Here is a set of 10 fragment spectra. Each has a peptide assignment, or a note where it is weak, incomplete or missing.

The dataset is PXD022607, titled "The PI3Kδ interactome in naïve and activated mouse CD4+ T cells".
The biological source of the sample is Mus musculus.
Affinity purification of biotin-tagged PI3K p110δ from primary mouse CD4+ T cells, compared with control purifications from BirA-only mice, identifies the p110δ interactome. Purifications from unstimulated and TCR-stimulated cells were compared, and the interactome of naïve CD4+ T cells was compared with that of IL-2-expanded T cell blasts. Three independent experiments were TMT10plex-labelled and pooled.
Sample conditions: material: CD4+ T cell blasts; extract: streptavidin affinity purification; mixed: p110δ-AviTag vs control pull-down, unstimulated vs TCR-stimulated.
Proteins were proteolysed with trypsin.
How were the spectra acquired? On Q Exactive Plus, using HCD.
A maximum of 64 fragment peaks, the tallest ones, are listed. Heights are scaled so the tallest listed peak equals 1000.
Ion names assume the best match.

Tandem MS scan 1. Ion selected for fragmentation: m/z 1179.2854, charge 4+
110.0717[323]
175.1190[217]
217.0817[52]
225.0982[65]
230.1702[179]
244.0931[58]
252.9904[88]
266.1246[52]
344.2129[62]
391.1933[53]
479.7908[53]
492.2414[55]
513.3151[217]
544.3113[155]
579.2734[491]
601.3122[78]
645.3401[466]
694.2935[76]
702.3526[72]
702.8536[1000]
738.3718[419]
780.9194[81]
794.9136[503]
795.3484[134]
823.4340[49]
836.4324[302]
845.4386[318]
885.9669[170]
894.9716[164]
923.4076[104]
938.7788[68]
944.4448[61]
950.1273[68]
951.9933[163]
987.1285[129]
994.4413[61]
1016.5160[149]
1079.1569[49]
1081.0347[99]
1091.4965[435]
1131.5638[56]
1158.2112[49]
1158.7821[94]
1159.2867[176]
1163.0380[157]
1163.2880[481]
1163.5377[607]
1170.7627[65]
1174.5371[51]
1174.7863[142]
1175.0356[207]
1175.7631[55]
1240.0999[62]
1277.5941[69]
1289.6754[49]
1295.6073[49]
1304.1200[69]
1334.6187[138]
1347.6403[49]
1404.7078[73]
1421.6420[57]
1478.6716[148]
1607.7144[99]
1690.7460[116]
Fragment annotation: 175.1190 is y1+ +R, 391.1933 is y3+ +SE, 492.2414 is y4+ +T, 579.2734 is y5+ +S, 694.2935 is y6+ +D, 795.3484 is y7+ +T, 923.4076 is y8+ +Q, 994.4413 is y9+ +A, 1091.4965 is y10+ +P, 1277.5941 is y12+ +VS, 1334.6187 is y13+ +G, 1421.6420 is y14+ +S, 1478.6716 is y15+ +G, 1607.7144 is y16+ +E, 344.2129 is b1+ +[TMT6plex]-N, 601.3122 is b3+ +QE, 479.7908 is b4++ +K[TMT6plex], 544.3113 is b5++ +E, 1289.6754 is b7+ +SD, 645.3401 is b7++, 1404.7078 is b8+ +D, 702.8536 is b8++, 738.3718 is b9++ +A, 794.9136 is b10++ +L, 845.4386 is b11++ +T, 894.9716 is b12++ +V, 951.9933 is b13++ +N, 1016.5160 is b14++ +E, 1081.0347 is b15++ +E, 1131.5638 is b16++ +T, 1304.1200 is b19++ +SEE, 1347.6403 is b20++ +S, 944.4448 is b21+++ +H, 987.1285 is b22+++ +Q, 1079.1569 is b24+++ +M[Oxidation]E, 1690.7460 is y17-CH4SO+, 836.4324 is b11-H2O++, 885.9669 is b12-H2O++, 1295.6073 is b19-NH3++, 1163.0380 is p-CH4SO++++, 1174.5371 is p-H2O++++, 1174.7863 is p-NH3++++, 217.0817 is ES internal, 225.0982 is SH internal, 244.0931 is NE internal, 266.1246 is HQ internal, 110.0717 is imm(H), 230.1702 is whole tag, 1163.2880 is p-CH4SO++++ iso1, 1163.5377 is p-CH4SO++++ iso2, 1175.0356 is p-NH3++++ iso1
Peptide matches:
#1 [TMT6plex]-NQEK[TMT6plex]ESDDALTVNEETSEESHQM[Oxidation]EGSGVSPAQTDSTSER picked at isotope +1 (confidence 0.90)
#2 [TMT6plex]-NQEK[TMT6plex]ESDDALTVNEETSEESH[Oxidation]QMEGSGVSPAQTDSTSER picked at isotope +1 (confidence 0.05)
Calculated monoisotopic mass: 4712.1157 Da
Explained intensity: 89%

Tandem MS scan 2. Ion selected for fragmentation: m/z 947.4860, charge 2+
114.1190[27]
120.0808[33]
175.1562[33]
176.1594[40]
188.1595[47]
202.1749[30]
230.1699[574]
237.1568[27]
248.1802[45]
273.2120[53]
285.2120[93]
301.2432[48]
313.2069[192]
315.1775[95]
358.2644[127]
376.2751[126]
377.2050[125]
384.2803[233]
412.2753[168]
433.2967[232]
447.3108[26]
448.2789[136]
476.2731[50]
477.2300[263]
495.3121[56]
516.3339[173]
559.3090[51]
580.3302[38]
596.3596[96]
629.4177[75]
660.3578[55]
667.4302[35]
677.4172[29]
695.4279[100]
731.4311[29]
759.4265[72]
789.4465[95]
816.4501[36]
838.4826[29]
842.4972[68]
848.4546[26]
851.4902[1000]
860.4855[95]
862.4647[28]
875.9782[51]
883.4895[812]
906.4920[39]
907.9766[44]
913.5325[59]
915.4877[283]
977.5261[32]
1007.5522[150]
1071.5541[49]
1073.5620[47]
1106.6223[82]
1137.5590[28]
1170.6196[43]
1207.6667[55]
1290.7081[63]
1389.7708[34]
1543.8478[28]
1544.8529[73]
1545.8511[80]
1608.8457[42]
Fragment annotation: 376.2751 is y1+ +K[TMT6plex], 433.2967 is y2+ +G, 580.3302 is y3+ +M[Oxidation], 1071.5541 is y7+, 1170.6196 is y8+ +V, 358.2644 is y1-H2O+, 516.3339 is y3-CH4SO+, 629.4177 is y4-CH4SO+, 789.4465 is y5-CH4SO+, 860.4855 is y6-CH4SO+, 1007.5522 is y7-CH4SO+, 1106.6223 is y8-CH4SO+, 1207.6667 is y9-CH4SO+, 915.4877 is p-CH4SO++, 120.0808 is imm(F), 230.1699 is whole tag
Peptide matches:
#1 [TMT6plex]-M[Dioxidation]VMTVFAC[Carbamidomethyl]LM[Oxidation]GK[TMT6plex] (confidence 0.30)
#2 [TMT6plex]-MVM[Dioxidation]TVFAC[Carbamidomethyl]LM[Oxidation]GK[TMT6plex] (confidence 0.10)

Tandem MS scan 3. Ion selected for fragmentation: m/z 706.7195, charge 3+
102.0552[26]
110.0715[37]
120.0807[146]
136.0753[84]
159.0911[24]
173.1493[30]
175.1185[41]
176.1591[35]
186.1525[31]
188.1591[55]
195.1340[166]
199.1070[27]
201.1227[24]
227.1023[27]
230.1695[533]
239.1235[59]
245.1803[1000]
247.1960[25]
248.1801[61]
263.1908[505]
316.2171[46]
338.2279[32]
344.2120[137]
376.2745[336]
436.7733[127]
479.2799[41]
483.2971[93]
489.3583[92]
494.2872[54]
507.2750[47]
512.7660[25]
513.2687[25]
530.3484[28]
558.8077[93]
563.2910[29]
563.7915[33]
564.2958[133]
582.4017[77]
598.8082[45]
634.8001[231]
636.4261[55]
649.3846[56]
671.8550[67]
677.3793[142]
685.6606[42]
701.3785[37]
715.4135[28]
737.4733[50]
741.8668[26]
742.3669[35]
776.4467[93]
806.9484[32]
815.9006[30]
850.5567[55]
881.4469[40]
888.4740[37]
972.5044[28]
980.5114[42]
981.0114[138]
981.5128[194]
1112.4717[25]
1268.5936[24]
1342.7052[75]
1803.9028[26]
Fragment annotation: 376.2745 is y1+ +K[TMT6plex], 489.3583 is y2+ +I, 245.1803 is y2++, 636.4261 is y3+ +F, 737.4733 is y4+ +T, 850.5567 is y5+ +I, 483.2971 is y6++ +D, 558.8077 is y7++ +E[Cation:Na], 1342.7052 is y9+ +PE, 671.8550 is y9++, 344.2120 is b1+ +[TMT6plex]-N, 507.2750 is b2+ +Y, 564.2958 is b3+ +G, 677.3793 is b4+ +L, 776.4467 is b5+ +V, 1268.5936 is b9+, 316.2171 is a1+, 479.2799 is a2+, 649.3846 is a4+, 199.1070 is PE-CO internal, 227.1023 is PE internal, 102.0552 is imm(E), 120.0807 is imm(F), 136.0753 is imm(Y), 230.1695 is whole tag
Peptide matches:
#1 [TMT6plex]-NYGLVPEEDITFIK[TMT6plex] with a sodium ion in place of a proton (+21.982 Da); the site is not settled (confidence 0.90)

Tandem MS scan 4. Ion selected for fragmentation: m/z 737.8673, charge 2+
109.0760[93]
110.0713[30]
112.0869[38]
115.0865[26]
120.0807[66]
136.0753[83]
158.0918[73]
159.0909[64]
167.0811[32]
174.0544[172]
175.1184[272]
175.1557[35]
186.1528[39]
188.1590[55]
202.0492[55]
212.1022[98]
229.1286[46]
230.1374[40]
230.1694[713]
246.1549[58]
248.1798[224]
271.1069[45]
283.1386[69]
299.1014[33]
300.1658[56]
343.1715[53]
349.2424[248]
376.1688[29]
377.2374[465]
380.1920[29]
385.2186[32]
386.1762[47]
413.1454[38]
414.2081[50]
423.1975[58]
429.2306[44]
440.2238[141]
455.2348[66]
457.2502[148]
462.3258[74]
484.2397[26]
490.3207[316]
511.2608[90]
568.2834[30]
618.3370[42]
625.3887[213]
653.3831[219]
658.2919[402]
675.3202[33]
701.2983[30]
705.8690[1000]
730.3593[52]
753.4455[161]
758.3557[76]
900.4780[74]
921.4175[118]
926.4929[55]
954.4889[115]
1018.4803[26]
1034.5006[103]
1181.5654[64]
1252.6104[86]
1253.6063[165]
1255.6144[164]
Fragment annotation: 175.1184 is y1+ +R, 246.1549 is y2+ +A, 457.2502 is y4+ +PN, 229.1286 is y4++, 675.3202 is y5+ +W[Dioxidation], 377.2374 is b1+ +[TMT6plex]-F, 490.3207 is b2+ +L, 653.3831 is b3+ +Y, 1018.4803 is b5+ +M[Oxidation]W[Dioxidation], 158.0918 is y1-NH3+, 343.1715 is y3-NH3+, 440.2238 is y4-NH3+, 658.2919 is y5-NH3+, 758.3557 is y6-CH4SO+, 921.4175 is y7-CH4SO+, 1034.5006 is y8-CH4SO+, 954.4889 is b5-CH4SO+, 349.2424 is a1+, 462.3258 is a2+, 625.3887 is a3+, 705.8690 is p-CH4SO++, 283.1386 is PNA internal, 112.0869 is imm(R-NH3), 120.0807 is imm(F), 136.0753 is imm(Y), 159.0909 is imm(W), 230.1694 is whole tag
Peptide matches:
#1 [TMT6plex]-FLYM[Oxidation]W[Dioxidation]PNAR (confidence 0.90)
Calculated monoisotopic mass: 1473.7278 Da
Explained intensity: 68%

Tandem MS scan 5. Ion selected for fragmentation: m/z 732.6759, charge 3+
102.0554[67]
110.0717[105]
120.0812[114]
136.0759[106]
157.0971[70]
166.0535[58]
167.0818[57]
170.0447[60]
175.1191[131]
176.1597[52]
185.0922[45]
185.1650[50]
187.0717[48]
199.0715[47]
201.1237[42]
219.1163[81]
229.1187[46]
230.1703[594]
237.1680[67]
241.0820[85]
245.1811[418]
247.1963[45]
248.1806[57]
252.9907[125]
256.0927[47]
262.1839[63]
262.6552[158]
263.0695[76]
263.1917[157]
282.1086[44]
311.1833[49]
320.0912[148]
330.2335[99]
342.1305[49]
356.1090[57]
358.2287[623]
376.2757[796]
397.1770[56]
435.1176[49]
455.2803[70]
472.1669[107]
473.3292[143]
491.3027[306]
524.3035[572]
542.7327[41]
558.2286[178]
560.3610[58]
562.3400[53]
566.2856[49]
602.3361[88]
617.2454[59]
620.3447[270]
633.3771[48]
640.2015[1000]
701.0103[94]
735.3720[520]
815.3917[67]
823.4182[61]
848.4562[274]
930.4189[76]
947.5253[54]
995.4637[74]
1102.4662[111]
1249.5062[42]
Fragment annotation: 376.2757 is y1+ +K[TMT6plex], 491.3027 is y2+ +D, 620.3447 is y3+ +E, 735.3720 is y4+ +D, 848.4562 is y5+ +I, 947.5253 is y6+ +V, 358.2287 is b1+ +[TMT6plex]-Q, 455.2803 is b2+ +P, 815.3917 is b5+ +C[Carbamidomethyl]P[Oxidation]S, 930.4189 is b6+ +D, 1102.4662 is b8+ +GD, 1249.5062 is b9+ +M[Oxidation], 602.3361 is y3-H2O+, 330.2335 is a1+, 320.0912 is GDM[Oxidation] internal, 435.1176 is DGDM[Oxidation] internal, 102.0554 is imm(E), 230.1703 is whole tag
Peptide matches:
#1 [TMT6plex]-QPC[Carbamidomethyl]P[Oxidation]SDGDM[Oxidation]VIDEDK[TMT6plex] (confidence 0.65)
#2 [TMT6plex]-QP[Oxidation]C[Carbamidomethyl]PSDGDM[Oxidation]VIDEDK[TMT6plex] (confidence 0.05)

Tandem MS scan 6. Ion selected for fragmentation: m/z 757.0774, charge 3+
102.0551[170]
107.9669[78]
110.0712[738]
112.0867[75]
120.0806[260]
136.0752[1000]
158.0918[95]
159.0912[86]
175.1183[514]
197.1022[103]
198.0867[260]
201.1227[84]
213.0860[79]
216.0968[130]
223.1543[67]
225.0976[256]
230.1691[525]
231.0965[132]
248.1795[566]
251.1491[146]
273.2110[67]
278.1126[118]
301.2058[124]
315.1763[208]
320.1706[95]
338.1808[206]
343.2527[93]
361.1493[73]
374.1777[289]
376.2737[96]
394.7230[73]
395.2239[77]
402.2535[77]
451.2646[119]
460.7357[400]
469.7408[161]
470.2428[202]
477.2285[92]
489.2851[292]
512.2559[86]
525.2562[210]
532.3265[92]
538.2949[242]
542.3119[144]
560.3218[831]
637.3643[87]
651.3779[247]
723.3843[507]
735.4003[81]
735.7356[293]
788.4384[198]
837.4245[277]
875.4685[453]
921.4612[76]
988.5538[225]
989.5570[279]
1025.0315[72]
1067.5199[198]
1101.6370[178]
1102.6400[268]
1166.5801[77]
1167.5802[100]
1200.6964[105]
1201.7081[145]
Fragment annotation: 175.1183 is y1+ +R, 451.2646 is y3+ +YL, 538.2949 is y4+ +S, 651.3779 is y5+ +L, 788.4384 is y6+ +H, 394.7230 is y6++, 875.4685 is y7+ +S, 988.5538 is y8+ +L, 1101.6370 is y9+ +L, 1200.6964 is y10+ +V, 301.2058 is b1+ +[TMT6plex]-A, 402.2535 is b2+ +T, 489.2851 is b3+ +S, 560.3218 is b4+ +A, 723.3843 is b5+ +Y, 837.4245 is b6+ +N, 1067.5199 is b8+ +TE, 1166.5801 is b9+ +V, 158.0918 is y1-NH3+, 542.3119 is b4-H2O+, 273.2110 is a1+, 532.3265 is a4+, 197.1022 is SH-CO internal, 198.0867 is NT-H2O internal, 201.1227 is LS internal, 213.0860 is TE-H2O internal, 216.0968 is NT internal, 223.1543 is HL-CO internal, 225.0976 is SH internal, 231.0965 is TE internal, 251.1491 is HL internal, 278.1126 is YN internal, 320.1706 is LSH-H2O internal, 338.1808 is LSH internal, 102.0551 is imm(E), 110.0712 is imm(H), 112.0867 is imm(R-NH3), 136.0752 is imm(Y), 230.1691 is whole tag, 395.2239 is y6++ iso1, 989.5570 is y8+ iso1, 1102.6400 is y9+ iso1, 1167.5802 is b9+ iso1, 1201.7081 is y10+ iso1
Peptide matches:
#1 [TMT6plex]-ATSAYNTEVLLSHLSYLR picked at isotope +2 (confidence 0.99)
Calculated monoisotopic mass: 2266.2160 Da
Explained intensity: 74%

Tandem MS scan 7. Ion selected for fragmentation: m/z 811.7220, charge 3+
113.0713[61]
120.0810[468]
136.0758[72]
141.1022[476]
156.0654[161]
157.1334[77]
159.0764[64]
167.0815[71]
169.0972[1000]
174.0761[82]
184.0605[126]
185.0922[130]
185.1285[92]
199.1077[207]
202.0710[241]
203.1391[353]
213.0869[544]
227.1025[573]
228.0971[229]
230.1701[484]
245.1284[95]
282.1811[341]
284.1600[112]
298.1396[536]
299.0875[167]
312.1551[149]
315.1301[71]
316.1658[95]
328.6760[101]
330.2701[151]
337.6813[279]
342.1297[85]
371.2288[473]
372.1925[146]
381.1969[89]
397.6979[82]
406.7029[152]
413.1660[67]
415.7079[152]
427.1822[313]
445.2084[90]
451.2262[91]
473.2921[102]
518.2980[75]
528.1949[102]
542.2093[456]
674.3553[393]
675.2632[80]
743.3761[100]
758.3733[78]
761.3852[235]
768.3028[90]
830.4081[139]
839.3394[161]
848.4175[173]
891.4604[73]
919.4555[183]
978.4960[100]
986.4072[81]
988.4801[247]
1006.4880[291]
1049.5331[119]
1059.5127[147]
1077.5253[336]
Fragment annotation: 203.1391 is y2+ +LA, 371.2288 is y4+ +PA, 518.2980 is y5+ +F, 674.3553 is b3+ +[TMT6plex]-TDK[Succinyl], 337.6813 is b3++, 761.3852 is b4+ +S, 381.1969 is b4++, 848.4175 is b5+ +S, 919.4555 is b6+ +A, 1006.4880 is b7+ +S, 1077.5253 is b8+ +A, 185.1285 is y2-H2O+, 328.6760 is b3-H2O++, 743.3761 is b4-H2O+, 372.1925 is b4-H2O++, 830.4081 is b5-H2O+, 415.7079 is b5-H2O++, 451.2262 is b6-H2O++, 988.4801 is b7-H2O+, 1059.5127 is b8-H2O+, 891.4604 is a6+, 978.4960 is a7+, 1049.5331 is a8+, 282.1811 is PAL internal, 298.1396 is PEA internal, 312.1551 is PDV internal, 316.1658 is AFP internal, 342.1297 is DPE internal, 413.1660 is DPEA internal, 427.1822 is PDVD internal, 445.2084 is PEAF internal, 542.2093 is PDVDD internal, 120.0810 is imm(F), 230.1701 is whole tag
Peptide matches:
#1 [TMT6plex]-TDK[Succinyl]SSASAPDVDDPEAFPALA (confidence 0.40)

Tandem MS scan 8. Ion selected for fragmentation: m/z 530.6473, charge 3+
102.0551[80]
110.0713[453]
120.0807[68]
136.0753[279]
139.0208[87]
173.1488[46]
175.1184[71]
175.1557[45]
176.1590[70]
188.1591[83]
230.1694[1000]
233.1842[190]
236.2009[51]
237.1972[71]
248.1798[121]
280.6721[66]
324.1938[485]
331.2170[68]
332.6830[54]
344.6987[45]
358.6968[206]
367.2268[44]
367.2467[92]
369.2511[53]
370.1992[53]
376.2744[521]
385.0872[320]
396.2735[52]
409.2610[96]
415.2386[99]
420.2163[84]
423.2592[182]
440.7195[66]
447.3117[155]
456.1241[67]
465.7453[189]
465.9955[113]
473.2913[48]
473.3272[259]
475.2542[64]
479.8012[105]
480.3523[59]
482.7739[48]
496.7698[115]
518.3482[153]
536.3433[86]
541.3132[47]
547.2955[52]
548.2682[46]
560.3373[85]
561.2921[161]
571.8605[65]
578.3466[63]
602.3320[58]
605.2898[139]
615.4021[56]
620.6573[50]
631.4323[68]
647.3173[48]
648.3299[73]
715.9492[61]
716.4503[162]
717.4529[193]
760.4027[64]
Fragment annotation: 376.2744 is y1+ +K[TMT6plex], 447.3117 is y2+ +A, 518.3482 is y3+ +A, 615.4021 is y4+ +P, 716.4503 is y5+ +T, 647.3173 is b4+, 760.4027 is b5+ +L, 331.2170 is a1+, 102.0551 is imm(E), 230.1694 is whole tag, 717.4529 is y5+ iso1
Peptide matches:
#1 [TMT6plex]-ENSSLLTPAAK[TMT6plex] picked at isotope +1 (confidence 0.90)
Calculated monoisotopic mass: 1587.9238 Da
Explained intensity: 30%

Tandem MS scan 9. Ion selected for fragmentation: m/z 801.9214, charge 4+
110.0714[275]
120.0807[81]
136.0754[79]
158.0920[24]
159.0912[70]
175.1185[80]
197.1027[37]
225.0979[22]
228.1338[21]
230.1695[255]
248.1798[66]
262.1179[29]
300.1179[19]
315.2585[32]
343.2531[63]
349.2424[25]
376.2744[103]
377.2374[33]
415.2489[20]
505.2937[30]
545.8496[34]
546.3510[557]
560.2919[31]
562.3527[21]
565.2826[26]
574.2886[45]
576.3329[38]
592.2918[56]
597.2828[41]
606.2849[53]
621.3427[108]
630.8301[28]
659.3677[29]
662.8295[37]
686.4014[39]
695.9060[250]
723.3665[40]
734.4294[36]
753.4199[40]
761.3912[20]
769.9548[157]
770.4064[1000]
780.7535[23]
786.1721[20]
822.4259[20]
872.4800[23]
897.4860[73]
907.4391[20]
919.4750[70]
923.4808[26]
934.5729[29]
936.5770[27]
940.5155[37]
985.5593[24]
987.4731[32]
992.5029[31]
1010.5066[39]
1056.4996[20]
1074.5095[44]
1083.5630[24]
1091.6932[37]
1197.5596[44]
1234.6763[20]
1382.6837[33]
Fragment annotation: 376.2744 is y1+ +K[TMT6plex], 1091.6932 is y5+, 546.3510 is y5++, 695.9060 is y8++ +PSD, 753.4199 is y9++ +D, 940.5155 is y12++ +FNL, 377.2374 is b1+ +[TMT6plex]-F, 505.2937 is b2+ +Q, 576.3329 is b3+ +A, 723.3665 is b4+ +M[Oxidation], 987.4731 is b6+ +YT, 1074.5095 is b7+ +S, 606.2849 is b8++ +H, 662.8295 is b9++ +L, 907.4391 is b13++, 659.3677 is b4-CH4SO+, 822.4259 is b5-CH4SO+, 923.4808 is b6-CH4SO+, 1010.5066 is b7-CH4SO+, 1056.4996 is b7-H2O+, 597.2828 is b8-H2O++, 349.2424 is a1+, 300.1179 is DPS internal, 110.0714 is imm(H), 120.0807 is imm(F), 136.0754 is imm(Y), 230.1695 is whole tag
Peptide matches:
#1 [TMT6plex]-FQAM[Oxidation]YTSHLFNLDPSDPNFK[TMT6plex]K[TMT6plex] picked at isotope +1 (confidence 0.99)
Calculated monoisotopic mass: 3202.6730 Da
Explained intensity: 47%

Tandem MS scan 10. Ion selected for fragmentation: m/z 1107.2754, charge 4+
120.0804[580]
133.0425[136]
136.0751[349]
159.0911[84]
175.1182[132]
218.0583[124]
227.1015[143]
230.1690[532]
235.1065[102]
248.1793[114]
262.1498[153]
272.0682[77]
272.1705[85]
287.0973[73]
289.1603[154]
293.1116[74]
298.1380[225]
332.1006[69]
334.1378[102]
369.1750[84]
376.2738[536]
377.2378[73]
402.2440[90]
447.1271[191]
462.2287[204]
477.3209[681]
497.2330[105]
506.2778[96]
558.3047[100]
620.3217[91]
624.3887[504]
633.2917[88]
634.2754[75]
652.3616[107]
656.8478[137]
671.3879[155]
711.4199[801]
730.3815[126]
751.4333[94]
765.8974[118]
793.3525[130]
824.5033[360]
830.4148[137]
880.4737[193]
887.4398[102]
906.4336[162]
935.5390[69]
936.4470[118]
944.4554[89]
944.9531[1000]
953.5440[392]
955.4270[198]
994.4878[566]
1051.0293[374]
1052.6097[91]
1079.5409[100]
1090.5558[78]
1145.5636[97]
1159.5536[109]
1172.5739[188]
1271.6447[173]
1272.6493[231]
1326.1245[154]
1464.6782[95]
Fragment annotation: 376.2738 is y1+ +K[TMT6plex], 477.3209 is y2+ +T, 624.3887 is y3+ +F, 711.4199 is y4+ +S, 824.5033 is y5+ +L, 953.5440 is y6+ +E, 1052.6097 is y7+ +V, 377.2378 is b1+ +[TMT6plex]-F, 506.2778 is b2+ +E, 620.3217 is b3+ +N, 955.4270 is b6+ +YGD, 656.8478 is b7++ +K[TMT6plex], 730.3815 is b8++ +F, 765.8974 is b9++ +A, 830.4148 is b10++ +E, 887.4398 is b11++ +N, 944.9531 is b12++ +D, 994.4878 is b13++ +V, 1051.0293 is b14++ +I, 1079.5409 is b15++ +G, 1159.5536 is b16++ +C[Carbamidomethyl], 1326.1245 is b19++ +FAD, 935.5390 is y6-H2O+, 936.4470 is b12-NH3++, 218.0583 is GC[Carbamidomethyl] internal, 235.1065 is SF internal, 287.0973 is GND internal, 332.1006 is C[Carbamidomethyl]GN internal, 334.1378 is FAD internal, 447.1271 is C[Carbamidomethyl]GND internal, 120.0804 is imm(F), 133.0425 is imm(C(cam)), 136.0751 is imm(Y), 230.1690 is whole tag
Peptide matches:
#1 [TMT6plex]-FENYGDK[TMT6plex]FAENDVIGC[Carbamidomethyl]FADFEC[Carbamidomethyl]GNDVELSFTK[TMT6plex] picked at isotope +1 (confidence 0.90)
#2 [TMT6plex]-FENYGDK[TMT6plex]FAENDVIGC[Carbamidomethyl]FADFEC[Carbamidomethyl]GN[Deamidated]DVELSFTK[TMT6plex] (confidence 0.05)
Calculated monoisotopic mass: 4424.0862 Da
Explained intensity: 71%